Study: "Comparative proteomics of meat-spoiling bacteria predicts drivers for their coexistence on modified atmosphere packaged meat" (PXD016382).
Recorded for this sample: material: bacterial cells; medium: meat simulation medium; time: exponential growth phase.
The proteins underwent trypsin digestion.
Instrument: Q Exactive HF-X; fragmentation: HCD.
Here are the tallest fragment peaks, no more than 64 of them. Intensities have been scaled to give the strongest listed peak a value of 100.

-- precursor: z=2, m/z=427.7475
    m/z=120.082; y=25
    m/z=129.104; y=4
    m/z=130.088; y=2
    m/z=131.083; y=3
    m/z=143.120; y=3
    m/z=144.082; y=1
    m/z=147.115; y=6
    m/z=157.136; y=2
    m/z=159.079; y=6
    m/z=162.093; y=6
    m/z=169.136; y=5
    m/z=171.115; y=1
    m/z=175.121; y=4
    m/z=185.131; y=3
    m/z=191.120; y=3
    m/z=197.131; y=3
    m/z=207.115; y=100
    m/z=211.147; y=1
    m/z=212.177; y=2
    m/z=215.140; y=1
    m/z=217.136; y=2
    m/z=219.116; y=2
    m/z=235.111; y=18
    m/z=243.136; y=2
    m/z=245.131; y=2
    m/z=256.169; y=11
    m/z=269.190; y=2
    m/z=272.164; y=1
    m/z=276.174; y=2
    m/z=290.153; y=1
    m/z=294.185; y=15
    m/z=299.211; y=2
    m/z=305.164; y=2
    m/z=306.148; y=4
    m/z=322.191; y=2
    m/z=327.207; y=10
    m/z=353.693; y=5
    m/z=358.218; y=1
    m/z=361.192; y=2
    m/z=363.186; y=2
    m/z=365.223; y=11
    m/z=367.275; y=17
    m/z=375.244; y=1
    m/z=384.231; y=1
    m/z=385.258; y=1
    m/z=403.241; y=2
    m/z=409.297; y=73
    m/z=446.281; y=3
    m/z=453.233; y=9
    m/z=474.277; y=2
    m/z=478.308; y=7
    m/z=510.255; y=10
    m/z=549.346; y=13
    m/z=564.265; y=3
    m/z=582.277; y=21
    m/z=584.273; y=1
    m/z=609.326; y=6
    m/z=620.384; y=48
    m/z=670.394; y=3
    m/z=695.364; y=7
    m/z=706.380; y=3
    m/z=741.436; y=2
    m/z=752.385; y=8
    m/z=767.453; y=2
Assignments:
m/z 147.115: y1+ +K
m/z 294.185: y2+ +F
m/z 365.223: y3+ +A
m/z 478.308: y4+ +L
m/z 549.346: y5+ +A
m/z 620.384: y6+ +A
m/z 767.453: y7+ +F
m/z 384.231: y7++
m/z 235.111: b2+ +SF
m/z 306.148: b3+ +A
m/z 129.104: y1-H2O+
m/z 130.088: y1-NH3+
m/z 276.174: y2-H2O+
m/z 207.115: a2+
m/z 157.136: internal AL-CO
m/z 185.131: internal AL
m/z 191.120: internal FA-CO
m/z 219.116: internal FA
m/z 256.169: internal AAL
m/z 290.153: internal FAA
m/z 327.207: internal AALA
m/z 403.241: internal FAAL
m/z 120.082: imm(F)
Suggested sequence: SFAALAFK
Certainty: confident, 99%
Alternative assignments: none close
PTMs: none
Monoisotopic mass: 853.4698 Da
Mass error: +12.5 ppm
Matched intensity: 56%